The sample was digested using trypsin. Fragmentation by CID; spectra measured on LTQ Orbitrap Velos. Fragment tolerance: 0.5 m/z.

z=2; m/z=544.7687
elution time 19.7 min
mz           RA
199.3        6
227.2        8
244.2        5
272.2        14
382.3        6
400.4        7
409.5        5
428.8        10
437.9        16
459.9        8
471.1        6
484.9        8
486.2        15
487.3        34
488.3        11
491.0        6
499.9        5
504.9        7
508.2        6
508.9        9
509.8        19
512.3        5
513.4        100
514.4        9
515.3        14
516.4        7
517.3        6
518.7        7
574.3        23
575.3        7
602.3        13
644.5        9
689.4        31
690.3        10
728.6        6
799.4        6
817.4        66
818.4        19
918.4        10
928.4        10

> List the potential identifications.
(cam)-LTQDSPGASR
Conf.: 85%
Next best: anything else (15%)

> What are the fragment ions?
272.2 -> b2; 382.3 -> b3-H2O; 409.5 -> y8 2+; 459.9 -> y9 2+; 487.3 -> y5; 488.3 -> y5 isotope; 515.3 -> b4; 574.3 -> y6; 575.3 -> y6 isotope; 602.3 -> b5; 689.4 -> y7; 690.3 -> y7 isotope; 817.4 -> y8; 818.4 -> y8 isotope; 918.4 -> y9